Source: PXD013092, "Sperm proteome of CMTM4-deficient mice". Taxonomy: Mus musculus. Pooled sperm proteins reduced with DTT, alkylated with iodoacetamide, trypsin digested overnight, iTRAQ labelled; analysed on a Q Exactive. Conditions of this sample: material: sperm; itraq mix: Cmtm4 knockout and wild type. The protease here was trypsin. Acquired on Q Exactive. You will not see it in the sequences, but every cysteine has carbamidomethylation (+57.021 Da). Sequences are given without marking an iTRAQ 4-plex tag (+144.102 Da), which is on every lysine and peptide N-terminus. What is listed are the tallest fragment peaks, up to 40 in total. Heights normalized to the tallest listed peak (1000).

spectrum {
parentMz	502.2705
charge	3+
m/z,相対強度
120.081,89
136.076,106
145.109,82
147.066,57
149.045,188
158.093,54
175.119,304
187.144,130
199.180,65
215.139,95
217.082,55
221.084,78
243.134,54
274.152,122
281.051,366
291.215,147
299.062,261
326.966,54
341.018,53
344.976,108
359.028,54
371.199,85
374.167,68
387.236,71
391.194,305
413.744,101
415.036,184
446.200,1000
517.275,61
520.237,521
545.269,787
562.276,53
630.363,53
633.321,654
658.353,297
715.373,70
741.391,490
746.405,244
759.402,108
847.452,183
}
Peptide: EGDVLTLLESER (99%)
Elemental formula: C61[13C]3H109N16[15N]O24 | Calculated mass: 1503.7902 Da | Precursor error: -0.4 ppm | Cleavages seen: 9 of 11 | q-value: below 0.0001 | Order not fixed by the main ion series: G2-D3, S10-E11
Peak annotations:
  446.200 b3
  545.269 b4
  633.321 y5
  520.237 y4
  741.391 b6-H2O
  391.194 y3
  175.119 y1
  658.353 b5
  746.405 y6
  847.452 y7
  187.144 LT-CO internal
  274.152 b1
  759.402 b6
  215.139 LT internal
  145.109 whole tag
  374.167 y3-NH3
  517.275 a4
  217.082 ES internal
  158.093 y1-NH3
  243.134 LE internal